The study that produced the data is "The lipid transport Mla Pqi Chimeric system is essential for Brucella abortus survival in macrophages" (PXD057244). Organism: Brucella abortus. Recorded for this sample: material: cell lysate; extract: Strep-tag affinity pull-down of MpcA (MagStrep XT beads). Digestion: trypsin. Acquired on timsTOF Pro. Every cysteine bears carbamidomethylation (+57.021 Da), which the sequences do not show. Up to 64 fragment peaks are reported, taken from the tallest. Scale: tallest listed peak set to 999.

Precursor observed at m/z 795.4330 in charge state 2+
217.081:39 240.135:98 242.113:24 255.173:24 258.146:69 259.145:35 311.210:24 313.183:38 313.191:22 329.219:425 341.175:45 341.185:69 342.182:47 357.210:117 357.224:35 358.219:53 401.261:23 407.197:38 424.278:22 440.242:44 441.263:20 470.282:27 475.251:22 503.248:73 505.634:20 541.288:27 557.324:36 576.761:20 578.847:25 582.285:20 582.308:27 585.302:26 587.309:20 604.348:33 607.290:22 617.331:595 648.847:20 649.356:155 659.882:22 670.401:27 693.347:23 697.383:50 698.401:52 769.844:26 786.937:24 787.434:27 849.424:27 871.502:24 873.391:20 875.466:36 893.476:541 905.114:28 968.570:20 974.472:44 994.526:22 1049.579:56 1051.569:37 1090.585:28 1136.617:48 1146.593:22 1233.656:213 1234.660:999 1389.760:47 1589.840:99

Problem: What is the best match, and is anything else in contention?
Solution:
#1 VTGVPSGVPFPEYLK	near certain, 99%

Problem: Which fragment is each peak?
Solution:
y11²⁺: 617.331
y7: 893.476
a4: 329.219
y11: 1233.656
y5: 649.356
b4: 357.210
b3-H2O: 240.135
internal PEYL: 503.248
b3: 258.146
internal GVPS: 341.185
y9: 1049.579
b8: 697.383
y10: 1136.617
internal PFP: 342.182
y13: 1389.760
y7-H2O: 875.466
b6: 541.288
internal PSGVPF: 585.302
internal PSG: 242.113

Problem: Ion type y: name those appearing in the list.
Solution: y5, y7, y9, y10, y11 and y13.

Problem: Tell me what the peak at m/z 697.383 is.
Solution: The ion at m/z 697.383 is b8, corresponding to the first 8 residues (VTGVPSGV), charge 1+.

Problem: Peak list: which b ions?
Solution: b3, b4, b6 and b8.

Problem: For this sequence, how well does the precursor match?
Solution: The calculated m/z is 795.4323, so the error is +0.9 ppm.